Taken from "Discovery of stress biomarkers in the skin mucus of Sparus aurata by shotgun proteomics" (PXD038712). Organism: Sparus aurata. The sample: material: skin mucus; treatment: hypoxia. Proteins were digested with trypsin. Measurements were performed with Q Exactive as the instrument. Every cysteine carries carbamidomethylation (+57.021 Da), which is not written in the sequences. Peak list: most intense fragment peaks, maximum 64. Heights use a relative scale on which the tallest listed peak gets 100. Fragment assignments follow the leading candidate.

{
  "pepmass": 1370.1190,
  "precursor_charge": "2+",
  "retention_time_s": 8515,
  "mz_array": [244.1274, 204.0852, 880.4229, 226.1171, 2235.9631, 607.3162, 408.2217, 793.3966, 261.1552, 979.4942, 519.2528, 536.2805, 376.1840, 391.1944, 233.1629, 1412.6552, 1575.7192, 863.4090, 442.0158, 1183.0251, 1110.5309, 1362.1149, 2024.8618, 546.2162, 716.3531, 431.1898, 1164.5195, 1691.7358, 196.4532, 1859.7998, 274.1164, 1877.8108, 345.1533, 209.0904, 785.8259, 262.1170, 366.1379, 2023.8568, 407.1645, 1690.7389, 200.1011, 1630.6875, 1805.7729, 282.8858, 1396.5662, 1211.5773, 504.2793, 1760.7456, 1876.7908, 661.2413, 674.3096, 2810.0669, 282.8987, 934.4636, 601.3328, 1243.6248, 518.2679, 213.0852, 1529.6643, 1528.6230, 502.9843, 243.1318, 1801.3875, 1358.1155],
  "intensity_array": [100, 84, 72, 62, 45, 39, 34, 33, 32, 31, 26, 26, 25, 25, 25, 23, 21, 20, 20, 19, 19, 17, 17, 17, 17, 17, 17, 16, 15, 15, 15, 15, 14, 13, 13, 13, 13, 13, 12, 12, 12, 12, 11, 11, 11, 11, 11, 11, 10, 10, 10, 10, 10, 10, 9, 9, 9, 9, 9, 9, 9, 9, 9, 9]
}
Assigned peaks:
m/z 200.1011: internal-AQ
m/z 213.0852: internal-PD
m/z 233.1629: a2
m/z 244.1274: y2-NH3
m/z 261.1552: b2
m/z 262.1170: internal-FN
m/z 274.1164: internal-SW
m/z 345.1533: internal-SWA
m/z 376.1840: b3
m/z 391.1944: y3-NH3
m/z 408.2217: y3
m/z 431.1898: internal-PDFA
m/z 504.2793: b4
m/z 518.2679: y4-H2O
m/z 519.2528: y4-NH3
m/z 536.2805: y4
m/z 546.2162: internal-PDFAD
m/z 601.3328: b5
m/z 607.3162: y5
m/z 661.2413: internal-PDFADD
m/z 716.3531: b6
m/z 793.3966: y6
m/z 863.4090: y7-NH3
m/z 880.4229: y7
m/z 934.4636: b8
m/z 979.4942: y8
m/z 1110.5309: y9
m/z 1164.5195: b10
m/z 1211.5773: y10
m/z 1412.6552: y12
m/z 1575.7192: y13
m/z 1690.7389: y14
m/z 1691.7358: y14 M+1
m/z 1760.7456: b15
m/z 1805.7729: y15
m/z 1859.7998: b16
m/z 1876.7908: y16
m/z 2023.8568: y17
m/z 2024.8618: y17 M+1
m/z 2235.9631: y19
Match: IFDKPDFADDYSNTMVSWAQFNK, 0.99
Mods: none
Elemental formula: C125H175N29O39S
Intensity explained: 68%
Cleavages seen: 18 of 22
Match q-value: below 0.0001
Species: Sparus aurata
Measured neutral mass: 2738.223 Da
Residues the ladder does not order: I1-F2, S12-N13, F21-K23